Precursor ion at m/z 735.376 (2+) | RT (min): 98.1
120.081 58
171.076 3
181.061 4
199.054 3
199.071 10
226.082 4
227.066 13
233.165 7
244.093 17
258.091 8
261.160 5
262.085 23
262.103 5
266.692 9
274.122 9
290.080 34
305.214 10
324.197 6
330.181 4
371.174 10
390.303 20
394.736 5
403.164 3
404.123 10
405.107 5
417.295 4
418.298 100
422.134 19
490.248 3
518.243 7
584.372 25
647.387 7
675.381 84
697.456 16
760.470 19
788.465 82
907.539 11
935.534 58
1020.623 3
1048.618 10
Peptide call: (tmtpro)-LPC(cam)IFIC(cam)EN
How sure: near certain, 99%
Explained intensity: 85%
Bonds covered: 6 of 8
Residues the ladder does not order: P2-C3, E8-N9
Matched peaks: imm(F) at 120.081 | int. IF-CO at 233.165 | y_2-H2O at 244.093 | int. PC(cam) at 258.091 | int. IF at 261.160 | int. C(cam)E-CO at 262.085 | y_2 at 262.103 | int. C(cam)I at 274.122 | int. C(cam)E at 290.080 | intact tag at 305.214 | int. PC(cam)I at 371.174 | a_1 at 390.303 | int. IC(cam)E at 403.164 | y_3-H2O at 404.123 | y_3-NH3 at 405.107 | b_1 at 418.298 | y_3 at 422.134 | int. PC(cam)IF at 518.243 | a_3 at 647.387 | b_3 at 675.381 | a_4 at 760.470 | b_4 at 788.465 | a_5 at 907.539 | b_5 at 935.534 | a_6 at 1020.623 | b_6 at 1048.618

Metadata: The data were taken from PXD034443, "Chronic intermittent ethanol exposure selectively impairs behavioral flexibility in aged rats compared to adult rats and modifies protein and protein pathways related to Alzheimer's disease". The sample was prepared from Rattus norvegicus. Recorded for this sample: material: hippocampus; time: aged (70 weeks old at start); tmt mix: ethanol gavage and water gavage rats; fraction: 11. Protein cleavage by trypsin. The measurements were made on Q Exactive HF.